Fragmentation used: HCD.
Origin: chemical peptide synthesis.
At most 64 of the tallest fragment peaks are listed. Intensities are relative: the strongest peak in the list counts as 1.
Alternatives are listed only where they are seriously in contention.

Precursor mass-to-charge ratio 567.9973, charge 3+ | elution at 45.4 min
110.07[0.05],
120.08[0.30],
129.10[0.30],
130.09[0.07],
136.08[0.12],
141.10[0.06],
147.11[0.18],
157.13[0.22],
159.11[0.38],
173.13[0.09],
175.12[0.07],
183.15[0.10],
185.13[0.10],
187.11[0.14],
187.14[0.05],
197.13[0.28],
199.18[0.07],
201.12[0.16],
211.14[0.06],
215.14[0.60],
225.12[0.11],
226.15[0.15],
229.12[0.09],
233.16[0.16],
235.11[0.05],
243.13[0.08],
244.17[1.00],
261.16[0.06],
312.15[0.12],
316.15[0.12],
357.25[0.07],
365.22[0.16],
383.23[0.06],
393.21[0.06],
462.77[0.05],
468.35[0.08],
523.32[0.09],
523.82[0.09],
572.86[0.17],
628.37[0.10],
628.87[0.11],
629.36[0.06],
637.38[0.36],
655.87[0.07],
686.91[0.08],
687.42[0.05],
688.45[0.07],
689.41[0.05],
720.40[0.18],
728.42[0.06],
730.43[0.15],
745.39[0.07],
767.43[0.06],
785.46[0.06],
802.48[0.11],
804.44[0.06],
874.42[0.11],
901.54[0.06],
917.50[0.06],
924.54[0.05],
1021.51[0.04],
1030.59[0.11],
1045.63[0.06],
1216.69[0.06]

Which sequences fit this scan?
ELSVEVNGYKILIPK - 0.99

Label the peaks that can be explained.
y1-H2O: 129.10
y1-NH3: 130.09
immonium Y: 136.08
y1: 147.11
internal SV-CO: 159.11
internal LS-CO: 173.13
internal IP-CO: 183.15
internal SV: 187.11
internal LS: 201.12
internal IP: 211.14
a2: 215.14
b2-H2O: 225.12
y2-H2O: 226.15
internal VE: 229.12
b2: 243.13
y2: 244.17
b3-H2O: 312.15
internal SVE: 316.15
y3: 357.25
internal KILI: 468.35
y9^2: 523.32
y10^2: 572.86
y11-H2O^2: 628.37
y11-NH3^2: 628.87
y11^2: 637.38
y12^2: 686.91
y13^2: 730.43
y9: 1045.63